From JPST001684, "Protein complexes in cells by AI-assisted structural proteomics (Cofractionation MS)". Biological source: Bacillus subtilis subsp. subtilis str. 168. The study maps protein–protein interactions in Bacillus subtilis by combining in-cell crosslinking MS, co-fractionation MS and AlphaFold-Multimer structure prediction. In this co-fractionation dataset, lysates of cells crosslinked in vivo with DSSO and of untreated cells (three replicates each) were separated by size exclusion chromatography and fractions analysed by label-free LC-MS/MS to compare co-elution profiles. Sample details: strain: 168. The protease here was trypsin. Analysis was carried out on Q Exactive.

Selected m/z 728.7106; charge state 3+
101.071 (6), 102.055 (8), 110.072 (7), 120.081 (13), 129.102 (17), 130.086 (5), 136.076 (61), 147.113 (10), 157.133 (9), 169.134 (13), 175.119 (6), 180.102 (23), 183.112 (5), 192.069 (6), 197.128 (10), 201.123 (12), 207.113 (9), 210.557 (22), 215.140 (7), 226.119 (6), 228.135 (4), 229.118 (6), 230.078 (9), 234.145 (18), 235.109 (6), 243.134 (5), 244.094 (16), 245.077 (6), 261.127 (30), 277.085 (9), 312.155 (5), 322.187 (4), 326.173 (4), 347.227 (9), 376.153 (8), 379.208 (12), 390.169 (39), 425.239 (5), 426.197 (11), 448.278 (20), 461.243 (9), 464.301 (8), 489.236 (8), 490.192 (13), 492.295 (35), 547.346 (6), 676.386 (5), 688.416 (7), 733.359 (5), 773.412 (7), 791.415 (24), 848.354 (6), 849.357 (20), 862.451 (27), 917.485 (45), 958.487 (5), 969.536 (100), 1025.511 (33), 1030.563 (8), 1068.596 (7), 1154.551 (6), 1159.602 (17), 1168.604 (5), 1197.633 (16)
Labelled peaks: y1 = 147.113 | y2 = 234.145 | y3 = 347.227 | y4 = 448.278 | y5 = 547.346 | y6 = 676.386 | y7 = 791.415 | y8 = 862.451 | y9 = 1025.511 | y10 = 1154.551 | b3 = 322.187 | b4 = 379.208 | b5 = 492.295 | b7 = 688.416 | b10 = 917.485 | b11 = 1030.563 | b12 = 1159.602 | y1-H2O = 129.102 | y1-NH3 = 130.086 | y7-H2O = 773.412 | a2 = 157.133 | a5 = 464.301 | PV-CO internal = 169.134 | VT-H2O internal = 183.112 | PV internal = 197.128 | VT internal = 201.123 | YA-CO internal = 207.113 | TL internal = 215.140 | DL internal = 229.118 | GGD internal = 230.078 | YA internal = 235.109 | LE internal = 243.134 | DE internal = 245.077 | PVGGD internal = 426.197 | imm(E) = 102.055 | imm(H) = 110.072 | imm(Y) = 136.076
Peptide: IAHGLPVGGDLEYADEVTLSK
Certainty: confident
Mods: none
Error: -0.5 ppm
Explained intensity: 56%
Bond coverage: 15 of 20
Protein match: Recombination protein RecR (recR, P24277)
Residues: 170-190
Measured neutral mass: 2183.110 Da
Residues whose order the peaks leave open: I1-H3, P6-V7, G8-D10